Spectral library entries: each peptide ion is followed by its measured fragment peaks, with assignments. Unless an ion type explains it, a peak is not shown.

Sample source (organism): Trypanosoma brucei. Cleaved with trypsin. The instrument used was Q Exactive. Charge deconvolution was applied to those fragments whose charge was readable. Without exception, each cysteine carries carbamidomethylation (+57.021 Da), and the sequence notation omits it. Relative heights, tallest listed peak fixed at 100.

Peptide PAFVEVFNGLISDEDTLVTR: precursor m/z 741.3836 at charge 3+
102.055 3 Imm-E
120.081 47 Imm-F
141.102 3 a2
169.097 3 b2
173.128 4 internal IS-CO
175.119 16 y1
197.127 3 internal TL-H2O
201.124 8 internal IS
215.139 3 internal TL
262.120 3 internal FN
276.167 11 y2
316.166 12 b3
319.140 3 internal FNG
375.238 5 y3
488.321 5 y4
544.279 23 b5
589.367 21 y5
643.346 25 b6
704.396 16 y6
790.412 7 b7
833.439 29 y7
944.457 3 b9-NH3
948.463 27 y8
961.480 25 b9
1035.496 100 y9
1074.569 8 b10
1148.578 43 y10
Match confidence: confident, 99%

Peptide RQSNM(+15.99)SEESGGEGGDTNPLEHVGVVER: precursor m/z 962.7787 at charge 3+
101.072 11 Imm-Q
175.119 19 y1
188.104 7 internal QS-CO
198.088 7 internal QS-H2O
216.098 26 internal QS
244.093 13 internal GGE
304.162 7 y2
312.130 7 internal QSN-H2O
330.142 18 internal QSN
403.231 16 y3
559.321 59 y5
567.818 30 y10^2
658.388 27 y6
795.448 63 y7
924.490 28 y8
1134.628 60 y10
1349.719 23 y12
1521.771 10 y14
1578.788 48 y15
1764.850 28 y17
1821.875 61 y18
1891.896 8 y19-NH3
1908.907 100 y19
2019.939 26 y20-H2O
2037.950 89 y20
2148.979 17 y21-H2O
2166.999 43 y21
2236.022 17 y22-H2O
2254.024 91 y22
Match confidence: fairly confident, 90%

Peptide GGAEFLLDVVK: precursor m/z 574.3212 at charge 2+
102.056 23 Imm-E
115.051 11 b2
120.081 94 Imm-F
129.103 28 y1-H2O
130.087 20 y1-NH3
147.113 42 y1
158.092 11 a3
186.088 56 b3
246.181 24 y2
287.134 19 a4
315.131 22 b4
328.188 16 internal LDV
342.204 19 internal LLD
345.251 22 y3
441.272 13 internal LLDV
460.278 43 y4
489.272 18 internal FLLD
686.446 78 y6
833.514 100 y7
944.546 15 y8-H2O
962.560 25 y8
Match confidence: confident, 99%